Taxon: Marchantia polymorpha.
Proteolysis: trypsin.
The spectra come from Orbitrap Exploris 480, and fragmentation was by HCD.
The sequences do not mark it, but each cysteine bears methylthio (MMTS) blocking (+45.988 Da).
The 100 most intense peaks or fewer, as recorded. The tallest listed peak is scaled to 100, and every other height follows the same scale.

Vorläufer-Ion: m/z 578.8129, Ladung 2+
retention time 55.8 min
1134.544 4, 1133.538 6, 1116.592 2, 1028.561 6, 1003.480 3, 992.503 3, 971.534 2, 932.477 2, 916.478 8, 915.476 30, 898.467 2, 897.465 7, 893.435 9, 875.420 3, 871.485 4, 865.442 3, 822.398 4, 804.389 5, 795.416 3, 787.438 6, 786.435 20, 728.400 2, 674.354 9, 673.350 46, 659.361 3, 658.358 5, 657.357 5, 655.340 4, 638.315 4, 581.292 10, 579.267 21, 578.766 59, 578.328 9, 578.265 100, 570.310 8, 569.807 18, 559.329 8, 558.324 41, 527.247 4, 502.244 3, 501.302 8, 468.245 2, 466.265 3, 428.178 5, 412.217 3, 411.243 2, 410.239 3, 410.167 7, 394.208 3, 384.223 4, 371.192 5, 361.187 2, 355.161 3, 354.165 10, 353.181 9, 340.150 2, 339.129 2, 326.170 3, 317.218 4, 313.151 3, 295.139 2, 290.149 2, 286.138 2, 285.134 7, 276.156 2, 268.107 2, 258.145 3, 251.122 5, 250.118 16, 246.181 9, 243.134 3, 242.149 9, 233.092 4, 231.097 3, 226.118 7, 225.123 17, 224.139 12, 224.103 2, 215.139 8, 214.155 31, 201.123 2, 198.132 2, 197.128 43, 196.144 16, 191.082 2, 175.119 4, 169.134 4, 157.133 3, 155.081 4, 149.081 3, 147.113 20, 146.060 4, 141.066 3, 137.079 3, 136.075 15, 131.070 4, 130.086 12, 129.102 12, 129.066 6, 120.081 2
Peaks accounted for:
  129.102 y1-H2O
  130.086 y1-NH3
  147.113 y1
  155.081 internal-GP
  214.155 a2
  215.139 internal-LE-CO
  224.139 b2-H2O
  225.123 b2-NH3
  242.149 b2
  243.134 internal-LE
  246.181 y2
  258.145 internal-SAV
  286.138 internal-IDG
  313.151 internal-GPSA
  317.218 y3
  353.181 b3-H2O
  354.165 b3-NH3
  371.192 b3
  466.265 b4-H2O
  501.302 y5
  558.324 y6
  559.329 y6 M+1
  569.807 parent-H2O++
  570.310 parent-H2O++ M+1
  581.292 b5-H2O
  638.315 b6-H2O
  655.340 y7-H2O
  673.350 y7
  674.354 y7 M+1
  786.435 y8
  787.438 y8 M+1
  822.398 b8-H2O
  893.435 b9-H2O
  897.465 y9-H2O
  898.467 y9-H2O M+1
  915.476 y9
  916.478 y9 M+1
  992.503 b10-H2O
  1028.561 y10
Candidate: QLEIDGPSAVK [99%]
Mass error: -2.0 ppm
Neutral mass: 1155.611 Da